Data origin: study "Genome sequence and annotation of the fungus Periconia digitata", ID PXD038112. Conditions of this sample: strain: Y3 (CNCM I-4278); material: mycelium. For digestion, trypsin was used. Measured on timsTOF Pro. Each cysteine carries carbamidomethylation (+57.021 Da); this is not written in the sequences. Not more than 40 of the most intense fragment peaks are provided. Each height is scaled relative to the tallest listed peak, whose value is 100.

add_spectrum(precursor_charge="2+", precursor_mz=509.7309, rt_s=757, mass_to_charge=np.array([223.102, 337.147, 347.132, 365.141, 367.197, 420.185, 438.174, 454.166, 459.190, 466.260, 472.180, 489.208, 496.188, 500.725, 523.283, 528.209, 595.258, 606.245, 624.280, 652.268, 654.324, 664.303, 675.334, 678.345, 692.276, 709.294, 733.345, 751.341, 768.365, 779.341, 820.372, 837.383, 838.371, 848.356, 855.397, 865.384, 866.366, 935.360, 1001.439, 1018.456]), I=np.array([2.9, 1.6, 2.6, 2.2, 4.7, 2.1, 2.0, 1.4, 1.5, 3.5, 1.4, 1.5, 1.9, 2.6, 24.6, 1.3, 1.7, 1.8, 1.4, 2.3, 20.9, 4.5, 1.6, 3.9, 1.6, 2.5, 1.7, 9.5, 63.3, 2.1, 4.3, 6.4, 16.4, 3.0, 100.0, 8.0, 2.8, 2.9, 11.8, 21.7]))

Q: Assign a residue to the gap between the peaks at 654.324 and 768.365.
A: Observed difference: 114.041. Matching residue: asparagine (N). Residue mass: 114.043.

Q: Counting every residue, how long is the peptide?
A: Residue count: 9.

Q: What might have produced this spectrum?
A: YSNMGVGYK (99%)

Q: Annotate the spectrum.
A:
a2	223.10
a3	337.15
b3-H2O	347.13
b3	365.14
y3	367.20
y4	466.26
b4	496.19
parent-H2O²⁺	500.73
y5	523.28
a6	624.28
b6	652.27
y6	654.32
b7-NH3	692.28
b7	709.29
y7-NH3	751.34
y7	768.37
y8-H2O	837.38
y8-NH3	838.37
y8	855.40
parent	1018.46

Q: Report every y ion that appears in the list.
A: y3, y4, y5, y6, y7 and y8.